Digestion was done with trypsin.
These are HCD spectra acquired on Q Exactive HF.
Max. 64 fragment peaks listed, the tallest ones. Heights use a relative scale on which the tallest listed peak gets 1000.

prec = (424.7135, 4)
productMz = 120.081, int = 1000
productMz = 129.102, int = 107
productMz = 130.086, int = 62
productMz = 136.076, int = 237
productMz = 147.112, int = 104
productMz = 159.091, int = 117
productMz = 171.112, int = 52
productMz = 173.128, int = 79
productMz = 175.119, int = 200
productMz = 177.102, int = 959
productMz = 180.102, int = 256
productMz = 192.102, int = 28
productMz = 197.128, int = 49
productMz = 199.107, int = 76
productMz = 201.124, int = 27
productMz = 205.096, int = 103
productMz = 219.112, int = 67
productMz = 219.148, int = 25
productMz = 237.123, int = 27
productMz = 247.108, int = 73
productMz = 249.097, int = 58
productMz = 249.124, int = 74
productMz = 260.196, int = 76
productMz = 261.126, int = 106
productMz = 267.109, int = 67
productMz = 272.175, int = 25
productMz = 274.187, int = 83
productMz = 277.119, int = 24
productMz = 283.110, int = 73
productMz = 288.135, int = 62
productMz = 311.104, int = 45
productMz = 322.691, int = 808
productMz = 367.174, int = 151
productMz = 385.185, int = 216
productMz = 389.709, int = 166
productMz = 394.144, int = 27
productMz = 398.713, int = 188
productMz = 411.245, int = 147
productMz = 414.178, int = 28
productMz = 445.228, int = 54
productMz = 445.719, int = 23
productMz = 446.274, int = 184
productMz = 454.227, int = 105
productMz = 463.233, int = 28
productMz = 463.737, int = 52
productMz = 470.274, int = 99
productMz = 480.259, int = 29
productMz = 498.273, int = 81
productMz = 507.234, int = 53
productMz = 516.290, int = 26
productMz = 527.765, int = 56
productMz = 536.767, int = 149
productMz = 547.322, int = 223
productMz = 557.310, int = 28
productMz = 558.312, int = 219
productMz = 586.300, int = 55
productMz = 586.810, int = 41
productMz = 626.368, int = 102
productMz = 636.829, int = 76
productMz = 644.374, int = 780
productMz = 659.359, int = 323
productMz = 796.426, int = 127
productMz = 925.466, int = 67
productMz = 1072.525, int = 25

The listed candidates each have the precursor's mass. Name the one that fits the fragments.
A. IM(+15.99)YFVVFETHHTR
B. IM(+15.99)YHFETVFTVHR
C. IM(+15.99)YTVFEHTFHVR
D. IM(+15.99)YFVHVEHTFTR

(C)

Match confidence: near certain
Ion assignments: 120.081 [imm(F)] | 659.359 [y5] | 136.076 [imm(Y)] | 558.312 [y4] | 175.119 [y1] | 398.713 [y6^2] | 389.709 [y6-18^2] | 536.767 [y8^2] | 411.245 [y3] | 796.426 [y6] | 261.126 [b2] | 454.227 [y7-18^2] | 274.187 [y2] | 636.829 [y10^2] | 925.466 [y7] | 527.765 [y8-18^2] | 586.300 [y9^2] | 197.128 [b2-64] | 463.233 [y7^2] | 414.178 [int FEH] | 1072.525 [y8]